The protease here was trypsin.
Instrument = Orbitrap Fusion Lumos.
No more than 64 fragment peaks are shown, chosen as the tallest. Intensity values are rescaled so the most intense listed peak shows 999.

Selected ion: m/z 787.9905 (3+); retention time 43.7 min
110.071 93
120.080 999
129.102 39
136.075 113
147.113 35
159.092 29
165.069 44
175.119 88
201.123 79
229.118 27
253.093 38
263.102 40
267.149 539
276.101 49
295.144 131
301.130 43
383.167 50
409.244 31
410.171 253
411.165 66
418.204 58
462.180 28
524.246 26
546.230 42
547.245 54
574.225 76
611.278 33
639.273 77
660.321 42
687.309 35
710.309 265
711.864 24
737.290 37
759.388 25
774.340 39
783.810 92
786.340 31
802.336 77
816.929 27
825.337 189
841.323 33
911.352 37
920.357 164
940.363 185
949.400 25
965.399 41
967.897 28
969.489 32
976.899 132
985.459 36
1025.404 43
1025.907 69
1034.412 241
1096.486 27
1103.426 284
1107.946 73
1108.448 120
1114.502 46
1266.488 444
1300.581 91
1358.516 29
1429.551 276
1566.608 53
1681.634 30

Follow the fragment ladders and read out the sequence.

With m/z 787.9905 and charge 3+, the precursor has a neutral mass of 2360.950 Da.

y ions, from the C-terminus, starting at water plus a proton (19.018):
y1 175.119: +156.101 = R
y3 418.204: +243.085 = a gap that may be D + Q, or E + N, or G + W (this step gives no order)
y4 547.245: +129.041 = E
y5 710.309: +163.064 = Y
y6 825.337: +115.028 = D
y7 940.363: +115.026 = D
y8 1103.426: +163.063 = Y
y9 1266.488: +163.062 = Y
y10 1429.551: +163.063 = Y
y11 1566.608: +137.057 = H
y12 1681.634: +115.026 = D
MH+ exceeds the last y ion by 680.32, corresponding to a stretch that the mass alone does not identify

b ions, from the N-terminus, starting at a proton (1.007):
b2 295.144: +294.137 = maybe F + F
b3 410.171: +115.027 = D

From b 410.171, y 1681.634 and the neutral mass: 271.16 = a stretch that the mass alone does not identify

Putting the steps together: [294.137 Da]D[271.16 Da]DHYYYDDYE[243.085 Da]R. This is not a full sequence.

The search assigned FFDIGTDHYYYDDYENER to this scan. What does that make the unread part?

294.137 Da is FF, whose residues add up to 294.137.
271.16 Da is IGT, whose residues add up to 271.153.
243.085 Da is NE, whose residues add up to 243.086.
Its calculated mass is 2360.950 Da, and the precursor gives 2360.950.

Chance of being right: 99%
Assigned peaks: imm H = 110.071; imm F = 120.080; imm Y = 136.075; y_1 = 175.119; int DI-CO = 201.123; int DI = 229.118; int DH = 253.093; int FD = 263.102; a_2 = 267.149; b_2 = 295.144; int HY = 301.130; b_3 = 410.171; int GTDH = 411.165; y_3 = 418.204; y_4 = 547.245; y_5 = 710.309; y_11++ = 783.810; y_6 = 825.337; y_12++ = 841.323; y_14-H2O++ = 911.352; y_14++ = 920.357; y_7 = 940.363; y_15-H2O++ = 967.897; y_15++ = 976.899; y_16-H2O++ = 1025.404; y_16-NH3++ = 1025.907; y_16++ = 1034.412; y_8 = 1103.426; y_17++ = 1107.946; y_17++ iso1 = 1108.448; y_9 = 1266.488; y_10 = 1429.551; y_11 = 1566.608; y_12 = 1681.634